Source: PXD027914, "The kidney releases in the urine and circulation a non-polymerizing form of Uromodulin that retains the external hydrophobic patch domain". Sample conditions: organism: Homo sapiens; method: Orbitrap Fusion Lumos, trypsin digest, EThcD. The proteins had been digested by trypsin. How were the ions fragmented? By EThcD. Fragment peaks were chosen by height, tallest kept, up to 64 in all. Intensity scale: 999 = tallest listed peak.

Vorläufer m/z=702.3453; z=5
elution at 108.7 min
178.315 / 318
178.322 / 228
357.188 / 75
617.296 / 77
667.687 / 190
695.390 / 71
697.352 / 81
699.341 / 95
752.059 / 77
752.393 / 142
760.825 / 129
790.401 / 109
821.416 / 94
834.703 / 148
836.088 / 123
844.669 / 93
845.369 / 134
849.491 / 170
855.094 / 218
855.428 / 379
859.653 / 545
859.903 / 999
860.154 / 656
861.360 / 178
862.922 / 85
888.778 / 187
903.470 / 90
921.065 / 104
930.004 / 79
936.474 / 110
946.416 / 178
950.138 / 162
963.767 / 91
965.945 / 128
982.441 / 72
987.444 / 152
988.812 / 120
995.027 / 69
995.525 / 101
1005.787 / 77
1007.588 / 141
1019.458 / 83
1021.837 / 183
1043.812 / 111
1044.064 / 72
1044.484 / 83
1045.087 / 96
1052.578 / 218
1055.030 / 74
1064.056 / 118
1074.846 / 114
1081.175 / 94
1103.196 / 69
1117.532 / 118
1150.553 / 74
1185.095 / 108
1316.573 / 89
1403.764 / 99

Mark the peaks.
1019.458 = y9 | 963.767 = y24^3+ | 987.444 = y25^3+ +A | 845.369 = z7 | 946.416 = z8 +T | 760.825 = z13^2+ | 834.703 = z21^3+ | 1005.787 = z26^3+ | 1081.175 = z28^3+ +IL | 1007.588 = c9 | 849.491 = c15^2+ | 995.027 = c17^2+ +C[Carbamidomethyl]M | 752.059 = c19^3+ +HQ | 1185.095 = c20^2+ +D | 790.401 = c20^3+ | 836.088 = c21^3+ +H | 855.094 = c22^3+ +G | 888.778 = c23^3+ +T | 950.138 = c25^3+ +SP | 1074.846 = c28^3+ +DVC[Carbamidomethyl] | 1117.532 = c29^3+ +Q | 752.393 = c19^3+ isotope | 855.428 = c22^3+ isotope | 995.525 = c17^2+ isotope

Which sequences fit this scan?
HLILAAIEEFPHIPVC[Carbamidomethyl]MHQDHGTSPDVC[Carbamidomethyl]QR
Confidence in the match: 90%

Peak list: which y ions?
y9, y24 and y25.

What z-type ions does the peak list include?
z7, z8, z13, z21, z26 and z28.